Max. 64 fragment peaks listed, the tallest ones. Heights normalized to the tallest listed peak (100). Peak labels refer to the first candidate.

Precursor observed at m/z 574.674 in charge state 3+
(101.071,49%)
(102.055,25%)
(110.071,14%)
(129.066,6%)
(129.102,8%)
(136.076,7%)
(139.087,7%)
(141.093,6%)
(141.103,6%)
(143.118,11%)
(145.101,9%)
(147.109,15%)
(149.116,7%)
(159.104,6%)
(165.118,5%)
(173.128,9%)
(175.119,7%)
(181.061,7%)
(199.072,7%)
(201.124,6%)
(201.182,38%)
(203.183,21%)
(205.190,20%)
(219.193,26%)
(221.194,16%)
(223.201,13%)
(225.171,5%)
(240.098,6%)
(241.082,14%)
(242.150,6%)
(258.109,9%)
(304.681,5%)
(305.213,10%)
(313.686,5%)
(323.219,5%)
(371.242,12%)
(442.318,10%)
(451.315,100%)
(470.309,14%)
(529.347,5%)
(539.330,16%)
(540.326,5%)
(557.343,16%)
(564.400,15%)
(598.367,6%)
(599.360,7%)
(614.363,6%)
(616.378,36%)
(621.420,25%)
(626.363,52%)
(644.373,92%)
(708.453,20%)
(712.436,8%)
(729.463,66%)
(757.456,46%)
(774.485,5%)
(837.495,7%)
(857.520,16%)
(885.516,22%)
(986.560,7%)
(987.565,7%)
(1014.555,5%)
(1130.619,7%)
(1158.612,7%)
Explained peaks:
| m/z | ion |
|---|---|
| 451.32 | y1 |
| 564.40 | y2 |
| 621.42 | y3 |
| 708.45 | y4 |
| 837.50 | y5 |
| 371.24 | b3 |
| 470.31 | b4 |
| 557.34 | b5 |
| 644.37 | b6 |
| 757.46 | b7 |
| 885.52 | b8 |
| 1014.56 | b9 |
| 1158.61 | b11 |
| 539.33 | b5-H2O |
| 626.36 | b6-H2O |
| 313.69 | b6-H2O++ |
| 529.35 | a5 |
| 616.38 | a6 |
| 729.46 | a7 |
| 857.52 | a8 |
| 986.56 | a9 |
| 1130.62 | a11 |
| 173.13 | int(TV-CO) |
| 201.12 | int(TV) |
| 240.10 | int(QE-H2O) |
| 242.15 | int(LQ) |
| 258.11 | int(QE) |
| 101.07 | imm(Q) |
| 102.06 | imm(E) |
| 305.21 | whole tag |
| 987.57 | a9 iso1 |
Proposed peptide: RLTVSSLQESGLK[+304.2054]
Probability correct: 0.99
Alternative assignments: none close
Molecular formula: C67[13C]7H132N21[15N]O24; Monoisotopic mass: 1720.9990 Da; Matched intensity: 68%; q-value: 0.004; From protein: Filamin A (FLNA, A0A452E7C9); Position in protein: 2334-2346; Protein's organism: Capra hircus; Residues the ladder does not order: R1-T3

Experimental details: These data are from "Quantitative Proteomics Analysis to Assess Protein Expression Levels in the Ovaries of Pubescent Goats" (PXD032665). Species sampled: Capra hircus. Experimental condition: strain: Anhui white goat; material: ovary; itraq mix: prepubertal and pubertal ovaries. enzyme=trypsin. MS instrument: Q Exactive HF.